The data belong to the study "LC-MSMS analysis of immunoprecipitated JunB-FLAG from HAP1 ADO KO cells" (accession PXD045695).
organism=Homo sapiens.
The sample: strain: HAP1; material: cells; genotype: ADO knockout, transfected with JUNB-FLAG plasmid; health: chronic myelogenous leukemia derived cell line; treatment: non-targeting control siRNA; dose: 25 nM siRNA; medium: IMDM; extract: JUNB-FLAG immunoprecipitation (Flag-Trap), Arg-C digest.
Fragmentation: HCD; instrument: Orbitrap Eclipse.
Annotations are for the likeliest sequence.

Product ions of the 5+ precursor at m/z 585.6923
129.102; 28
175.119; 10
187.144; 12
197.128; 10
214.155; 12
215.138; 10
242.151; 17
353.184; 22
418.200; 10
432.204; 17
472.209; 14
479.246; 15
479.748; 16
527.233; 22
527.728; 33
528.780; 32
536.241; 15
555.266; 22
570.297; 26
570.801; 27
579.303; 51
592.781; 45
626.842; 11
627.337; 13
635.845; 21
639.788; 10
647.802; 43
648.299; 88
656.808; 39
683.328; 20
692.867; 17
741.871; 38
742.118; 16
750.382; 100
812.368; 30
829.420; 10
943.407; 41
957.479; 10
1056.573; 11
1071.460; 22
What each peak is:
175.119  y1
555.266  y4
683.328  y5
812.368  y6
943.407  y7
472.209  y7(2+)
1071.460  y8
536.241  y8(2+)
592.781  y9(2+)
656.808  y10(2+)
829.420  b7
957.479  b8
479.246  b8(2+)
528.780  b9(2+)
579.303  b10(2+)
635.845  b11(2+)
692.867  b12(2+)
750.382  b13(2+)
527.233  y8-H2O(2+)
527.728  y8-NH3(2+)
647.802  y10-H2O(2+)
648.299  y10-NH3(2+)
570.297  b10-H2O(2+)
626.842  b11-H2O(2+)
627.337  b11-NH3(2+)
741.871  b13-NH3(2+)
187.144  int(TL-CO)
197.128  int(TL-H2O)
214.155  int(IQ-CO)
215.138  int(TL)
242.151  int(IQ)
479.748  b8(2+) M+1
570.801  b10-H2O(2+) M+1
Peptide call: KEVTSHFQVTLNDIQLQMEQHNER (99%)
Modifications: none
Molecular formula: C124H198N38O42S
Error: +0.2 ppm
Explained intensity: 89%
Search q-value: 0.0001
Species: Homo sapiens
Order not shown by the fragments: K1-F7, H21-E23